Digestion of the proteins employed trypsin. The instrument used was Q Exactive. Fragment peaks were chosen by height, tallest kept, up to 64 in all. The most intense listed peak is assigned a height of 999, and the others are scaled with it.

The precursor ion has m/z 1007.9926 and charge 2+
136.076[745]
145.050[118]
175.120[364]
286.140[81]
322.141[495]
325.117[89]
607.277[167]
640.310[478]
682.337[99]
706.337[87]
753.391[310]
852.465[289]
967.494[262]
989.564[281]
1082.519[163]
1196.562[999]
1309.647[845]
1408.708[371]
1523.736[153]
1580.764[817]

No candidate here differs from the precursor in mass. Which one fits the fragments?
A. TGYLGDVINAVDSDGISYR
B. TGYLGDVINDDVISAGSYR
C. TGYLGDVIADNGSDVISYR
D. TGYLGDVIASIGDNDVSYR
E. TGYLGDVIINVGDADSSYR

B = TGYLGDVINDDVISAGSYR. Matches (b and y ions) = 10 for A, 14 for B, 9 for C, 9 for D and 9 for E.

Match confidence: firm, 99%
Ions assigned: 136.076 -> imm(Y), 175.120 -> y1, 286.140 -> internal-LGD, 322.141 -> b3, 607.277 -> b6, 640.310 -> y6, 706.337 -> b7, 753.391 -> y7, 852.465 -> y8, 967.494 -> y9, 1082.519 -> y10, 1196.562 -> y11, 1309.647 -> y12, 1408.708 -> y13, 1523.736 -> y14, 1580.764 -> y15